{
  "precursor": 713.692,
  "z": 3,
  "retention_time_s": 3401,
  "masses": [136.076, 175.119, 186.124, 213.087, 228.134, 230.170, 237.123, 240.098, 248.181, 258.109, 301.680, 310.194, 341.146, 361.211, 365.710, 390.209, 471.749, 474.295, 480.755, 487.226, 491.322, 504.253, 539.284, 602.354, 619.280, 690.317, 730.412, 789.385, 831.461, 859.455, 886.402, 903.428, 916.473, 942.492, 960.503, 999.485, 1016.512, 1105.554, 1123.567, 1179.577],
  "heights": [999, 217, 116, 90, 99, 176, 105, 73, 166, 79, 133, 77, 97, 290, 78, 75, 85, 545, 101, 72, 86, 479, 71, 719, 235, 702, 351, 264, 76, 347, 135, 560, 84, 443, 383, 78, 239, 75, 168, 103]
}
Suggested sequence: [TMT6plex]-MIQQETYLNVADNSGAR 99%
Modified residues: a TMT 6/10/11-plex tag on the N-terminus | Matched intensity: 86% | Bond coverage: 14 of 16 | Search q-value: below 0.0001 | Protein: Large ribosomal subunit protein uL14 (rplN, Q31L17) | Residues: 1-17 | Measured neutral mass: 2138.054 Da | Order not shown by the fragments: S14-A16
Annotation:
136.076  Imm-Y
175.119  y1
228.134  int. LN
230.170  intact tag
240.098  int. QE-H2O
258.109  int. QE
361.211  b1
390.209  y4
474.295  b2
487.226  y5-NH3
504.253  y5
602.354  b3
619.280  y6
690.317  y7
730.412  b4
789.385  y8
831.461  a5
859.455  b5
886.402  y9-NH3
903.428  y9
942.492  b6-H2O
960.503  b6
999.485  y10-NH3
1016.512  y10
1105.554  b7-H2O
1123.567  b7
1179.577  y11

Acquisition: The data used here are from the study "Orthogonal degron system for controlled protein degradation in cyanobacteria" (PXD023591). The specimen is from Synechococcus elongatus PCC 7942 = FACHB-805. The peptides come from proteins digested with trypsin.